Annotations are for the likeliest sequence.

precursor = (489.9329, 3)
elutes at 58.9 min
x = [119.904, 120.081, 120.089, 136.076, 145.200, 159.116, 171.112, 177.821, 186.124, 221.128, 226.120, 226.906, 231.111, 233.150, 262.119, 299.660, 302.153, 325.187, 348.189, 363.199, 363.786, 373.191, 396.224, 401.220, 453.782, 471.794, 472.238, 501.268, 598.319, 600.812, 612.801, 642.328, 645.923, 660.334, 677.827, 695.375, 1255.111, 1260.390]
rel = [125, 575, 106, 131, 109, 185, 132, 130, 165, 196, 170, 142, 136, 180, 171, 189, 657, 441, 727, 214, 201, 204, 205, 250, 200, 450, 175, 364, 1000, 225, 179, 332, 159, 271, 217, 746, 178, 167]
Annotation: y5 598.319, y6 695.375, y6++ 348.189, internal PQV 325.187, y4 501.268, b6-H2O 642.328, b6 660.334, b4 396.224, y5++ 299.660, Y immonium 136.076
Suggested sequence: APQVYTIPPPKEQ 90%
Modified residues: none
Chemical formula: C68H106N16O20
Share of listed intensity explained: 42%
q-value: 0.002
Cleavage: one end was not made by the enzyme

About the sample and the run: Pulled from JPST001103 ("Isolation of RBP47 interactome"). Taxonomy: Arabidopsis thaliana. Recorded for this sample: material: leaf; extract: anti-GFP immunoprecipitate, on-bead tryptic digest. Enzyme used for proteolysis: trypsin. The spectra were recorded on LTQ Orbitrap.